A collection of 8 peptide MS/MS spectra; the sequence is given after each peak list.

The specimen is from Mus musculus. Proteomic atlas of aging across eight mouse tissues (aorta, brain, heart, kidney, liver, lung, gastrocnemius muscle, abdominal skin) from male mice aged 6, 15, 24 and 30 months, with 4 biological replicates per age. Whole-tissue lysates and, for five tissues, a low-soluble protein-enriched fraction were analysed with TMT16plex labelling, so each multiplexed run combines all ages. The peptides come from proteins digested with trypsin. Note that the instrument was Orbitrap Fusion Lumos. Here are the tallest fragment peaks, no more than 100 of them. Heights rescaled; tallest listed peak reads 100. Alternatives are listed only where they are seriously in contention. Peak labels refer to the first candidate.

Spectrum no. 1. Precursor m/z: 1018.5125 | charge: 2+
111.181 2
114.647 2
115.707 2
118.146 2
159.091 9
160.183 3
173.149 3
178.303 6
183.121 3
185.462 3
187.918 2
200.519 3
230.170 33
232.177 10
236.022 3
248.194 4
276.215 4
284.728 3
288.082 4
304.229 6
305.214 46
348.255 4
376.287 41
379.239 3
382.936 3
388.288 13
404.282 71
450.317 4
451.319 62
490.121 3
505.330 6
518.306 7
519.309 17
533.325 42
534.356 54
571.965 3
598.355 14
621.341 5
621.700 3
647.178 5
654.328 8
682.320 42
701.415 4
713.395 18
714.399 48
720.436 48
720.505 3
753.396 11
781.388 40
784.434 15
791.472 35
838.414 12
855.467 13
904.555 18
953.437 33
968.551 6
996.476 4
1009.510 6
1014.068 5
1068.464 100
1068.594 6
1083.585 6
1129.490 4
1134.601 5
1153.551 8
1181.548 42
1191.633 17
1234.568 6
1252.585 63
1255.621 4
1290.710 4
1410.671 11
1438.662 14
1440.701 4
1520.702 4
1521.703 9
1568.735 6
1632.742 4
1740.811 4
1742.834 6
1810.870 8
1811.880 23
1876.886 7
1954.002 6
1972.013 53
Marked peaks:
451.32 → y1+
598.36 → y2+
784.43 → y3+
855.47 → y4+
968.55 → y5+
1083.59 → y6+
1255.62 → y8+
1632.74 → y11+
404.28 → b1+
533.33 → b2+
682.32 → b3+
781.39 → b4+
838.41 → b5+
953.44 → b6+
1068.46 → b7+
1181.55 → b8+
1252.59 → b9+
1438.66 → b10+
534.36 → y2-CH4SO+
720.44 → y3-CH4SO+
791.47 → y4-CH4SO+
904.56 → y5-CH4SO+
1191.63 → y8-CH4SO+
1568.74 → y11-CH4SO+
1234.57 → b9-H2O+
1521.70 → b11-CH4SO+
376.29 → a1+
505.33 → a2+
654.33 → a3+
753.40 → a4+
1153.55 → a8+
1410.67 → a10+
1009.51 → p-H2O++
288.08 → internal GDD
159.09 → immonium W
305.21 → intact tag
Putative peptide: [+304.2071]-VEC[+45.9877]VGDDIAWM[+15.9949]K[+304.2071], 90%
Source protein: Phosphoenolpyruvate carboxykinase, cytosolic [GTP] (Pck1, Q9Z2V4)

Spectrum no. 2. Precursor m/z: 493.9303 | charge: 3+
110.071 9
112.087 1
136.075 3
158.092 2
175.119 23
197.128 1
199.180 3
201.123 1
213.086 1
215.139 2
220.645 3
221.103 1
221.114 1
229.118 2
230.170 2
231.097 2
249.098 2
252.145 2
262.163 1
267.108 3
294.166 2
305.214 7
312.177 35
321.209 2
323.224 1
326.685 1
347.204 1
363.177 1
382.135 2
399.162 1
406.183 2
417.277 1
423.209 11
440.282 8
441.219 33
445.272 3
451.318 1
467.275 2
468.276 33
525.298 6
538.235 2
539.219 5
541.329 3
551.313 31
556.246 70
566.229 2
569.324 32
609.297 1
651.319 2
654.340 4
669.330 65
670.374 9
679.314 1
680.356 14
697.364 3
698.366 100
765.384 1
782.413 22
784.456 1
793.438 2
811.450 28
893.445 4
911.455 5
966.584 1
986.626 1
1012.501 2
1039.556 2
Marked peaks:
175.12 → y1+
312.18 → y2+
441.22 → y3+
221.11 → y3++
556.25 → y4+
669.33 → y5+
782.41 → y6+
911.46 → y7+
1012.50 → y8+
468.28 → b1+
569.32 → b2+
698.37 → b3+
811.45 → b4+
1039.56 → b6+
158.09 → y1-NH3+
294.17 → y2-H2O+
423.21 → y3-H2O+
538.24 → y4-H2O+
539.22 → y4-NH3+
651.32 → y5-H2O+
765.38 → y6-NH3+
893.45 → y7-H2O+
551.31 → b2-H2O+
680.36 → b3-H2O+
793.44 → b4-H2O+
440.28 → a1+
541.33 → a2+
670.37 → a3+
201.12 → internal LD-CO
213.09 → internal TE-H2O
229.12 → internal LD
231.10 → internal TE
249.10 → internal EH-H2O
267.11 → internal EH
382.14 → internal DEH
110.07 → immonium H
112.09 → immonium R-NH3
136.08 → immonium Y
305.21 → intact tag
Putative peptide: [TMTpro]-YTELLDEHR, 99%
Formula: C59[13C]7H103N15[15N]2O21 | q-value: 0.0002 | Source protein: Beta-taxilin (Txlnb, Q8VBT1) | Order taken from the database: none

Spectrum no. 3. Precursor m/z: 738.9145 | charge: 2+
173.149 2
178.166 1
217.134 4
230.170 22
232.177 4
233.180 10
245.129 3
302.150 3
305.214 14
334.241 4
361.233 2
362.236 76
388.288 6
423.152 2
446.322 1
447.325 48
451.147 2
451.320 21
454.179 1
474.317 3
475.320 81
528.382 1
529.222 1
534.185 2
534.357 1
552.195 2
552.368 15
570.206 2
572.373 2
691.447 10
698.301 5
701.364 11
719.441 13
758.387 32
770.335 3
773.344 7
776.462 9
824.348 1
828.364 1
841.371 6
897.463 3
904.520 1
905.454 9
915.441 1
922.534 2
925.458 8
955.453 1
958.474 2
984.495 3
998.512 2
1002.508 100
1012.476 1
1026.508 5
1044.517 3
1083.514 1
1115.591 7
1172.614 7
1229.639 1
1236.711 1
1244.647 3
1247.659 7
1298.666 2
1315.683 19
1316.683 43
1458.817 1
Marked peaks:
451.32 → y1+
552.37 → y2+
701.36 → y3+
758.39 → y4+
905.45 → y5+
1002.51 → y6+
1115.59 → y7+
362.24 → b1+
475.32 → b2+
572.37 → b3+
719.44 → b4+
776.46 → b5+
925.46 → b6+
1026.51 → b7+
534.36 → y2-H2O+
984.50 → y6-H2O+
334.24 → a1+
447.33 → a2+
691.45 → a4+
897.46 → a6+
998.51 → a7+
217.13 → internal PF-CO
245.13 → internal PF
302.15 → internal PFG
451.15 → internal PFGC[+45.9877]
552.20 → internal PFGC[+45.9877]T
305.21 → intact tag
Putative peptide: [+304.2071]-GLPFGC[+45.9877]TK[+304.2071], 90%
Source protein: Heterogeneous nuclear ribonucleoprotein F (Hnrnpf, Q9Z2X1)

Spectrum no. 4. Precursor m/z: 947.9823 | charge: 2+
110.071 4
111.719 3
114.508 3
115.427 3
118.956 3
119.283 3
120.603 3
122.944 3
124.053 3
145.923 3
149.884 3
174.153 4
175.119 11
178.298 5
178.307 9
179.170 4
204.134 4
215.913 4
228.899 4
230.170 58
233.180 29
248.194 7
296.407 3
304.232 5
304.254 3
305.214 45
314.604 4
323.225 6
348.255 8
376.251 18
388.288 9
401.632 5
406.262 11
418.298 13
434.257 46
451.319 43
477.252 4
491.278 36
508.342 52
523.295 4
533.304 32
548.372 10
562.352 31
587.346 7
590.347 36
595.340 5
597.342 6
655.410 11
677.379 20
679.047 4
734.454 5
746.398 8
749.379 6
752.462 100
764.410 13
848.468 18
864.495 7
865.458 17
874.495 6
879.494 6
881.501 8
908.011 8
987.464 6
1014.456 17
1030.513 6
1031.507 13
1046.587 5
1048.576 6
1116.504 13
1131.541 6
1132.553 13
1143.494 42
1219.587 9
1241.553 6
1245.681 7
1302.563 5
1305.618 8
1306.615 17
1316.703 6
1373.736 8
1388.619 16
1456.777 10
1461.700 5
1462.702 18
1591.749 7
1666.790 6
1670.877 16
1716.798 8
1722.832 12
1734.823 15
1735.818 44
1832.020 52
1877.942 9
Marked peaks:
451.32 → y1+
508.34 → y2+
655.41 → y3+
752.46 → y4+
881.50 → y5+
1131.54 → y7+
1305.62 → y9+
1461.70 → y11+
434.26 → b1+
491.28 → b2+
590.35 → b3+
677.38 → b4+
764.41 → b5+
865.46 → b6+
1014.46 → b7+
1143.49 → b8+
734.45 → y4-H2O+
746.40 → b5-H2O+
406.26 → a1+
562.35 → a3+
305.21 → intact tag
Putative peptide: [+304.2071]-EGVSSTC[+45.9877]EPFGK[+304.2071], 90%
Source protein: Synaptosomal-associated protein 47 (Snap47, Q8R570)

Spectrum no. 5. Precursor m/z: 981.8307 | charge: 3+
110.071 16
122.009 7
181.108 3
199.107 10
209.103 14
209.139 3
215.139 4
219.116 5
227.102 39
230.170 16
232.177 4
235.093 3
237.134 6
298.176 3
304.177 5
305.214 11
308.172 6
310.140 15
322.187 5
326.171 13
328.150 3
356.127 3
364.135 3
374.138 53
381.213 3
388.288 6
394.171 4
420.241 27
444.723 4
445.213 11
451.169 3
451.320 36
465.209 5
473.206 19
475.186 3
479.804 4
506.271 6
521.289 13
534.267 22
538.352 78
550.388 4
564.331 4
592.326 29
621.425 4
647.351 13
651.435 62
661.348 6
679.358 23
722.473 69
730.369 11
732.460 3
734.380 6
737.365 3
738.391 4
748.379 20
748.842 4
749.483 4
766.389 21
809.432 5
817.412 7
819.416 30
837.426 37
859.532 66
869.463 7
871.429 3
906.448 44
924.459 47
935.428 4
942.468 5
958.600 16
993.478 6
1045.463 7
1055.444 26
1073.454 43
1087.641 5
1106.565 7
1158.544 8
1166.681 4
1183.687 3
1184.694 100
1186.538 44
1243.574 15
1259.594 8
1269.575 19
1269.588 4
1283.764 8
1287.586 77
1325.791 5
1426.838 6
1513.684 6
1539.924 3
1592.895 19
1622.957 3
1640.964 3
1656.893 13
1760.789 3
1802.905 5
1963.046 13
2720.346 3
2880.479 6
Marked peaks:
451.32 → y1+
538.35 → y2+
651.44 → y3+
722.47 → y4+
859.53 → y5+
958.60 → y6+
479.80 → y6++
1087.64 → y7+
1184.69 → y8+
1283.76 → y9+
1656.89 → y12+
420.24 → b1+
521.29 → b2+
592.33 → b3+
679.36 → b4+
766.39 → b5+
837.43 → b6+
924.46 → b7+
1073.45 → b8+
1186.54 → b9+
1287.59 → b10+
1513.68 → b12+
1166.68 → y8-H2O+
1592.90 → y12-CH4SO+
661.35 → b4-H2O+
748.38 → b5-H2O+
819.42 → b6-H2O+
906.45 → b7-H2O+
1055.44 → b8-H2O+
1269.58 → b10-H2O+
564.33 → a3+
738.39 → a5+
809.43 → a6+
1045.46 → a8+
1158.54 → a9+
1259.59 → a10+
181.11 → internal HA-CO
199.11 → internal TP
209.10 → internal HA
209.14 → internal VH-CO
215.14 → internal LT
227.10 → internal PE
237.13 → internal VH
308.17 → internal VHA
310.14 → internal TPE-H2O
322.19 → internal HAI
326.17 → internal VPE
328.15 → internal TPE
356.13 → internal PEM[+15.9949]-H2O
364.14 → internal C[+45.9877]LT
374.14 → internal PEM[+15.9949]
451.17 → internal SC[+45.9877]LT
473.21 → internal PEM[+15.9949]V
475.19 → internal TPEM[+15.9949]
534.27 → internal PEVHA
647.35 → internal PEVHAI
110.07 → immonium H
305.21 → intact tag
Putative peptide: [+304.2071]-DTASSASC[+45.9877]LTPEM[+15.9949]VPEVHAISK[+304.2071], 90%
Source protein: D-glutamate cyclase, mitochondrial (Dglucy, Q8BH86)

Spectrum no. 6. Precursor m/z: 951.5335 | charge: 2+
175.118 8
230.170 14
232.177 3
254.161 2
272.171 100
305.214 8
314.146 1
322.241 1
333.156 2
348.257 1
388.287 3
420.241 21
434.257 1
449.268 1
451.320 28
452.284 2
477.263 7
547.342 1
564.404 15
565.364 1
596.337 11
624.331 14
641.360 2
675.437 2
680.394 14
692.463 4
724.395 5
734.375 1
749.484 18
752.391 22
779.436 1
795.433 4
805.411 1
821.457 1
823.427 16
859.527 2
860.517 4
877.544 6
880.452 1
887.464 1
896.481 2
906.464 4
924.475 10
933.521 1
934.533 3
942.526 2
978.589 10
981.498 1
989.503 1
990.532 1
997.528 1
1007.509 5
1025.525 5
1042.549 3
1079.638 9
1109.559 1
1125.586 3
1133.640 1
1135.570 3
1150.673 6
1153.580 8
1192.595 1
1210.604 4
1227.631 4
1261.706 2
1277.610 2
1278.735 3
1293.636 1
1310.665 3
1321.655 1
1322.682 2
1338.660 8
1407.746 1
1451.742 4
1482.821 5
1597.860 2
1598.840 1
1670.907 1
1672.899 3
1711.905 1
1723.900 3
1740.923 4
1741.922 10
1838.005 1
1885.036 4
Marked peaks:
451.32 → y1+
564.40 → y2+
692.46 → y3+
749.48 → y4+
877.54 → y5+
978.59 → y6+
1079.64 → y7+
1150.67 → y8+
1278.74 → y9+
1482.82 → y11+
420.24 → b1+
477.26 → b2+
624.33 → b3+
752.39 → b4+
823.43 → b5+
924.48 → b6+
1025.53 → b7+
1153.58 → b8+
1210.60 → b9+
1338.66 → b10+
1451.74 → b11+
675.44 → y3-NH3+
860.52 → y5-NH3+
1133.64 → y8-NH3+
1261.71 → y9-NH3+
734.38 → b4-H2O+
805.41 → b5-H2O+
906.46 → b6-H2O+
1007.51 → b7-H2O+
1135.57 → b8-H2O+
1192.60 → b9-H2O+
449.27 → a2+
596.34 → a3+
724.40 → a4+
795.43 → a5+
896.48 → a6+
997.53 → a7+
1125.59 → a8+
1310.67 → a10+
942.53 → p-H2O++
314.15 → internal QGQ
333.16 → internal GFQ
305.21 → intact tag
Putative peptide: [TMTpro]-DGFQATTQGQLK[TMTpro], 99%
Formula: C71[13C]14H138N18[15N]4O26 | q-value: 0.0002 | Source protein: Dedicator of cytokinesis protein 1 (Dock1, Q8BUR4) | Order taken from the database: none

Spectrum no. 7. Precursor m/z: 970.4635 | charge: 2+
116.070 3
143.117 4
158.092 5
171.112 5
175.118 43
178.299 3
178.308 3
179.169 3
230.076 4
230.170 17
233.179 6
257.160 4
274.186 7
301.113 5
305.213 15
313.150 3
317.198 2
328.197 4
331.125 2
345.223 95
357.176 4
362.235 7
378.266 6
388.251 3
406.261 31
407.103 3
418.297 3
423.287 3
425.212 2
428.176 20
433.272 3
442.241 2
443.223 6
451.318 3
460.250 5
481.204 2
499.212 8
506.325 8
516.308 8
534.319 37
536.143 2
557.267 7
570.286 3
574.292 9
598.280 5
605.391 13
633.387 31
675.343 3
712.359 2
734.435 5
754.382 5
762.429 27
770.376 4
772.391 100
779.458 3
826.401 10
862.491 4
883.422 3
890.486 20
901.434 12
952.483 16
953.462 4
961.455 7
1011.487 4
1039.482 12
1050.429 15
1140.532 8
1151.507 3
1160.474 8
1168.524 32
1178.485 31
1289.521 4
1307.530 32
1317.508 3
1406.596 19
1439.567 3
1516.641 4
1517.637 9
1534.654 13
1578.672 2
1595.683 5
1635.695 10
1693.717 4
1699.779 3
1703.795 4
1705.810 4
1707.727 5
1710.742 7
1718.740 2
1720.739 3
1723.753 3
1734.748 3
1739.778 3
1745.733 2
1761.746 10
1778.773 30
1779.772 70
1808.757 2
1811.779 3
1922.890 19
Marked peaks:
175.12 → y1+
274.19 → y2+
345.22 → y3+
460.25 → y4+
574.29 → y5+
675.34 → y6+
772.39 → y7+
901.43 → y8+
1050.43 → y9+
1178.49 → y10+
1307.53 → y11+
1406.60 → y12+
1534.65 → y13+
406.26 → b1+
534.32 → b2+
633.39 → b3+
762.43 → b4+
890.49 → b5+
1039.48 → b6+
1168.52 → b7+
1595.68 → b11+
158.09 → y1-NH3+
257.16 → y2-NH3+
328.20 → y3-NH3+
442.24 → y4-H2O+
443.22 → y4-NH3+
557.27 → y5-NH3+
754.38 → y7-H2O+
883.42 → y8-H2O+
1160.47 → y10-H2O+
1289.52 → y11-H2O+
1516.64 → y13-H2O+
1517.64 → y13-NH3+
516.31 → b2-H2O+
1151.51 → b7-NH3+
1578.67 → b11-NH3+
378.27 → a1+
506.33 → a2+
605.39 → a3+
734.44 → a4+
862.49 → a5+
1011.49 → a6+
1140.53 → a7+
961.46 → p-H2O++
143.12 → internal AV-CO
171.11 → internal AV
230.08 → internal ND
301.11 → internal NDA
313.15 → internal PTN
331.13 → internal TND
357.18 → internal QVE
407.10 → internal EQC[+45.9877]
428.18 → internal PTND
499.21 → internal PTNDA
536.14 → internal EQC[+45.9877]E
598.28 → internal PTNDAV
305.21 → intact tag
Putative peptide: [+304.2071]-TQVEQC[+45.9877]EPTNDAVR, 90%
Source protein: Glycogen [starch] synthase, liver (Gys2, Q8VCB3)

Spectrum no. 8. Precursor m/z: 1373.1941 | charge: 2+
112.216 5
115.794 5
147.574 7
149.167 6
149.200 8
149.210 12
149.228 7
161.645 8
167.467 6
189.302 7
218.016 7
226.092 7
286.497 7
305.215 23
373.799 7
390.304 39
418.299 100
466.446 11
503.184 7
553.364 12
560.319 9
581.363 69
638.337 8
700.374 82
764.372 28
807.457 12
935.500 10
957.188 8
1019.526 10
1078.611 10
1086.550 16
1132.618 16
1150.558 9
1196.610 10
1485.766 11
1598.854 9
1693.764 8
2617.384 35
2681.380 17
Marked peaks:
560.32 → y5+
764.37 → y7+
1150.56 → y11+
418.30 → b1+
581.36 → b2+
807.46 → b4+
1196.61 → b7+
700.37 → y7-CH4SO+
1086.55 → y11-CH4SO+
1485.77 → y15-CH4SO+
1598.85 → y16-CH4SO+
1132.62 → b7-CH4SO+
390.30 → a1+
553.36 → a2+
503.18 → internal PEEM[Oxidation]
305.22 → intact tag
Putative peptide: [TMTpro]-IYPEEM[Oxidation]IQTGISAIDGM[Oxidation]NSIAR, 90%
Formula: C111[13C]7H194N28[15N]2O40S2 | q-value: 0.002 | Source protein: V-type proton ATPase subunit B, brain isoform (Atp6v1b2, P62814) | Order taken from the database: P3-E4, E5-I7, Q8-I11, S12-D15, G16-M17, N18-R22